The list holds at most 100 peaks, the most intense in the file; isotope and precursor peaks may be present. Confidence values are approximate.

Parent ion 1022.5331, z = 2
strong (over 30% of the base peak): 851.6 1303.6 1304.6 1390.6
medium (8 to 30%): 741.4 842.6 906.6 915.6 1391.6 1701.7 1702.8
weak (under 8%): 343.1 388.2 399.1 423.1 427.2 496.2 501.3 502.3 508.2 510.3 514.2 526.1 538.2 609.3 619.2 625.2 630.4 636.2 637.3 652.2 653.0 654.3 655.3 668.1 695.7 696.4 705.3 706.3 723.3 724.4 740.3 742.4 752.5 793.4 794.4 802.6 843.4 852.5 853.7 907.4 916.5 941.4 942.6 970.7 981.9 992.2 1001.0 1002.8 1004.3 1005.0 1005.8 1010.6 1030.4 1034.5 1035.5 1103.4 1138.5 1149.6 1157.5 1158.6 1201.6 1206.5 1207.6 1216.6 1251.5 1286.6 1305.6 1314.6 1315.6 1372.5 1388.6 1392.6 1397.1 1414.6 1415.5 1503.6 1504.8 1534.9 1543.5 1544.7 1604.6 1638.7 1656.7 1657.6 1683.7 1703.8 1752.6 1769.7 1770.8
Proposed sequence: DVQPTLSPGDQLYEIIQK
Confidence: firm, 99%
Other candidates: n/a
Modifications: none | Monoisotopic mass: 2043.0524 Da | Mass error: -0.4 ppm | Intensity explained: 81%
Peak identities: 501.3 = y4, 630.4 = y5, 793.4 = y6, 1206.5 = y10, 1303.6 = y11, 1390.6 = y12, 695.7 = y12(2+), 1503.6 = y13, 1701.7 = y15, 851.6 = y15(2+), 915.6 = y16(2+), 654.3 = b6, 741.4 = b7, 1543.5 = b14, 1656.7 = b15, 1769.7 = b16, 842.6 = y15-H2O(2+), 636.2 = b6-H2O, 723.3 = b7-H2O, 906.6 = y7 or y16-H2O(2+), 502.3 = y4 M+1, 655.3 = b6 M+1, 742.4 = b7 M+1, 794.4 = y6 M+1, 1207.6 = y10 M+1, 1304.6 = y11 M+1, 1391.6 = y12 M+1, 1544.7 = b14 M+1, 1657.6 = b15 M+1, 1702.8 = y15 M+1, 1770.8 = b16 M+1

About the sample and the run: Protease for the digest: trypsin. Instrument: LTQ Orbitrap Velos; fragmentation: CID. Fragment masses are of low resolution, good to about 0.5 m/z.